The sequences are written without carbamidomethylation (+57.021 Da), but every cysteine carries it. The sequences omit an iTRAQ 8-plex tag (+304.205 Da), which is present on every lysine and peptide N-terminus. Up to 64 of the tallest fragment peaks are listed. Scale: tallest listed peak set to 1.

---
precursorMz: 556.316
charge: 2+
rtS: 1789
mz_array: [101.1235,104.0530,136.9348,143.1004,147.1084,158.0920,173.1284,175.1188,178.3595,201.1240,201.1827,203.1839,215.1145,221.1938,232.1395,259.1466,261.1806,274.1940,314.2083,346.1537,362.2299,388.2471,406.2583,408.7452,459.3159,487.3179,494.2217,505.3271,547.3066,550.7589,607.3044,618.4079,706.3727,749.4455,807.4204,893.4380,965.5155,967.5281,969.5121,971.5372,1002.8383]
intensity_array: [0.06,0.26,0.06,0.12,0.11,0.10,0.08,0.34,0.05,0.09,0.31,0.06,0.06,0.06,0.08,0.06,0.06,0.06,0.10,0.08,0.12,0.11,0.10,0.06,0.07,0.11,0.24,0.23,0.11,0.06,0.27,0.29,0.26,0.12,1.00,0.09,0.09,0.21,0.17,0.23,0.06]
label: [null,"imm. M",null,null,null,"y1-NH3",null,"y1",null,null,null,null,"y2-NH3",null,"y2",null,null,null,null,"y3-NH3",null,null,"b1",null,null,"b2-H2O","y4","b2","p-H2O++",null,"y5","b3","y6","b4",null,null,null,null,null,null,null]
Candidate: TVLMMGR (confident)
Mods: only the fixed ones; Molecular formula: C40[13C]7H86N13[15N]O12S2; Calculated mass: 1110.6196 Da; Backbone bonds with an ion: 6 of 6; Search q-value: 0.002; Measured neutral mass: 1110.617 Da; Residues whose order the peaks leave open: none

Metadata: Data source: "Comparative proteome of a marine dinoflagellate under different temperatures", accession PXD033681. The sample was prepared from Prorocentrum donghaiense. The study asks how temperature changes the proteome of the marine dinoflagellate Prorocentrum donghaiense. Cultures were acclimated semi-continuously at 19, 22, 25 and 28 °C, and two biological replicates per temperature were combined in one iTRAQ 8-plex set that was fractionated before LC-MS/MS. Conditions of this sample: material: cells; medium: K medium in filtered seawater (30 psu); itraq mix: 19, 22, 25 and 28 °C, two biological replicates each. Digestion of the proteins employed trypsin. MS instrument: Q Exactive | fragmentation: HCD.